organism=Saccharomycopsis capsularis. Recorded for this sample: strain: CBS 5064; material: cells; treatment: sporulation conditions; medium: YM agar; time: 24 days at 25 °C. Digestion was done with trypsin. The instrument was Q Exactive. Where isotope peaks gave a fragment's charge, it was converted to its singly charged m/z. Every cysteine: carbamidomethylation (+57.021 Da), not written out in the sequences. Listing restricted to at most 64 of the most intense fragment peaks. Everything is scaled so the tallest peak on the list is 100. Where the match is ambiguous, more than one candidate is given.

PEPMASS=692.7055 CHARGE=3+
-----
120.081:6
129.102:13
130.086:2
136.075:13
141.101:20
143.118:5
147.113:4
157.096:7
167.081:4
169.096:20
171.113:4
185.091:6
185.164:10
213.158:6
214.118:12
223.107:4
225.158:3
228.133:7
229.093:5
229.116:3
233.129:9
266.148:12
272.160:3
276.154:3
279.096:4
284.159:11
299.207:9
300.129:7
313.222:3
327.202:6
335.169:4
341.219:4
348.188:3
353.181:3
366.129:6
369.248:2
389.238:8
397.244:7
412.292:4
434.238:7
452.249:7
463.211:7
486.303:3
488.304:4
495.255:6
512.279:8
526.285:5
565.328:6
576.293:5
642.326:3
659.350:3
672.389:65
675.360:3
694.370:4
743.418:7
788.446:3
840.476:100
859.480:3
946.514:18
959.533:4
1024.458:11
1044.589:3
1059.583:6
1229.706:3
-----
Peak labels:
y1 +K 147.113
y2 +E 276.154
y3 +I 389.238
y4 +V 488.304
y6 +PS 672.389
y7 +A 743.418
y8 +P 840.476
b2 +VL 213.158
b3 +N 327.202
b5 +NA 512.279
b6 +F 659.350
b9 +SYD 1024.458
y1-H2O 129.102
y1-NH3 130.086
b5-NH3 495.255
b6-NH3 642.326
a2 185.164
a3 299.207
int(PA-CO) 141.101
int(PS-CO) 157.096
int(PS-H2O) 167.081
int(PA) 169.096
int(PS) 185.091
int(LN) 228.133
int(NN) 229.093
int(DL) 229.116
int(PAP) 266.148
int(YD) 279.096
int(PSV) 284.159
int(NNA) 300.129
int(PAPS) 353.181
int(SYD) 366.129
int(PSVI) 397.244
int(PAPSV) 452.249
int(PSVIE) 526.285
int(PAPSVI) 565.328
immonium F 120.081
immonium Y 136.075
Match: VLNNAFSYDLVPAPSVIEK
Match probability: 0.99
Modified residues: none; Monoisotopic mass: 2075.0939 Da; Share of listed intensity explained: 76%; Cleavages seen: 12 of 18; Protein match: Cytochrome c oxidase subunit 6, mitochondrial (DASC09_018970, A0AAV5QIE4); Location: 65-83